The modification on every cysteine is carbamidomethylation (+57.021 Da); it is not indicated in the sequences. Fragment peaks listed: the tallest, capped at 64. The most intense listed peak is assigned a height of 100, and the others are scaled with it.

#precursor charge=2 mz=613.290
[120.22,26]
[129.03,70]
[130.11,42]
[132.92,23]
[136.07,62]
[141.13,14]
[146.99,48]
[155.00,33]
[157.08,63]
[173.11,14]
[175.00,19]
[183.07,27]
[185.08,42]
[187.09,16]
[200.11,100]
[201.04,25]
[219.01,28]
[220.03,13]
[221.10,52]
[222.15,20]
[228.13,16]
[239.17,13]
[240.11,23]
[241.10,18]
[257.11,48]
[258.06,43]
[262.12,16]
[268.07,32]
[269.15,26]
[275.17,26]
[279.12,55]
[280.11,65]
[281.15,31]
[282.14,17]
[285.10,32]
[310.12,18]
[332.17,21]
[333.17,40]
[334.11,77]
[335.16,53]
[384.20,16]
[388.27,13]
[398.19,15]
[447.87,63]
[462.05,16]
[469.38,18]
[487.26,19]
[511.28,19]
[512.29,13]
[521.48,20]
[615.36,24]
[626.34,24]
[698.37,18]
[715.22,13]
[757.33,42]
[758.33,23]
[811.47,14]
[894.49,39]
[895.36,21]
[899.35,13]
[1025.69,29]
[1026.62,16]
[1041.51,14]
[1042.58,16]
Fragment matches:
* 146.99 = y1 +K
* 310.12 = y2 +Y
* 511.28 = y4 +NS
* 626.34 = y5 +D
* 757.33 = y6 +M
* 894.49 = y7 +H
* 447.87 = y7++
* 1041.51 = y8 +F
* 521.48 = y8++
* 185.08 = b2 +AL
* 332.17 = b3 +F
* 469.38 = b4 +H
* 715.22 = b6 +MD
* 129.03 = y1-H2O
* 811.47 = b7-H2O
* 899.35 = b8-NH3
* 157.08 = a2
* 120.22 = F immonium
* 136.07 = Y immonium
* 758.33 = y6 M+1
* 895.36 = y7 M+1
Match: ALFHMDNSYK, confident
Modifications: none; Formula: C55H80N14O16S; Calculated mass: 1224.5597 Da; Cleavages seen: 7 of 9; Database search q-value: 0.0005; Measured neutral mass: 1224.565 Da; Order not shown by the fragments: A1-L2, N7-S8

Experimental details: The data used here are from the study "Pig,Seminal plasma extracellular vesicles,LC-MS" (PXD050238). Species: Sus scrofa domesticus. Conditions of this sample: strain: Yorkshire; material: seminal plasma extracellular vesicles; extract: ultracentrifugation-isolated vesicles, urea lysis, FASP trypsin digest. The enzyme used for digestion was trypsin. Spectra from Orbitrap Fusion, fragmentation method HCD. Fragment m/z values are accurate only to about 0.5.